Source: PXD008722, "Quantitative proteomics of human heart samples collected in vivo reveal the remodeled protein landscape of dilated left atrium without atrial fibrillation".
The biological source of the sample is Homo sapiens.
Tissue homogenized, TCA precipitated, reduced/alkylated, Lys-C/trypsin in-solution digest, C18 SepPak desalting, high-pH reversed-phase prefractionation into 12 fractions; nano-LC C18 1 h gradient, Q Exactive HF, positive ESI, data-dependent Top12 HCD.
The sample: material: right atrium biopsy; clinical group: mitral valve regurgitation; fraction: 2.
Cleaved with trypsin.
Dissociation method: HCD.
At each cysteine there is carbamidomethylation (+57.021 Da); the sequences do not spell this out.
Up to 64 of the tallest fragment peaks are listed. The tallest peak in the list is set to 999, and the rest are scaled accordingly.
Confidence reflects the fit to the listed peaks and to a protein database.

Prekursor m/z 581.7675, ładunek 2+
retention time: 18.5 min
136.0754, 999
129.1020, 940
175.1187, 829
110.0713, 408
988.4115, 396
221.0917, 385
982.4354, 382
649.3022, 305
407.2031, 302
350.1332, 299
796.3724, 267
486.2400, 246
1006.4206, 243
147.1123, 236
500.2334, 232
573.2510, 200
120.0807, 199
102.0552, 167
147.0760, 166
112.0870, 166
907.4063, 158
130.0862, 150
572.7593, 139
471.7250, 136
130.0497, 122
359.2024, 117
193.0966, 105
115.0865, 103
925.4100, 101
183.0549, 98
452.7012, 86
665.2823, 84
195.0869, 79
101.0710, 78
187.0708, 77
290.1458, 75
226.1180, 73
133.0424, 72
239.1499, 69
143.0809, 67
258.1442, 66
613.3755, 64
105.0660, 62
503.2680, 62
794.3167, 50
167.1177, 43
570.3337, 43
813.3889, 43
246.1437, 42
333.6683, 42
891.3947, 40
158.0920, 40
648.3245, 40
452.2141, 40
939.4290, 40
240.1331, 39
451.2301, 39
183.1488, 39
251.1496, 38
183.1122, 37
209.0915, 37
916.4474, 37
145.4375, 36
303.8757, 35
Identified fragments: 136.0754 -> immonium Y | 175.1187 -> y1 | 988.4115 -> b8 | 221.0917 -> b2 | 982.4354 -> y8-NH3 | 649.3022 -> y5-NH3 | 407.2031 -> y6++ | 350.1332 -> b3 | 796.3724 -> y6-NH3 | 486.2400 -> y4-NH3 | 500.2334 -> y8++ | 573.2510 -> precursor-NH3++ | 120.0807 -> immonium F | 102.0552 -> immonium E | 112.0870 -> immonium R-NH3 | 572.7593 -> precursor-H2O++ | 471.7250 -> y7++ | 193.0966 -> a2 | 925.4100 -> y7-NH3 | 187.0708 -> internal GE | 290.1458 -> y2 | 503.2680 -> y4 | 333.6683 -> y5++ | 158.0920 -> y1-NH3 | 648.3245 -> y5-H2O
Best match: YGEFYGRDR
Conf.: 0.99
Could also be: -
Modifications: none; Molecular formula: C52H71N15O16; Calculated mass: 1161.5203 Da; Error: +0.1 ppm; Intensity explained: 59%; Cleavages seen: 7 of 8; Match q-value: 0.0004; Neutral mass: 1161.520 Da; Residues the ladder does not order: G6-R7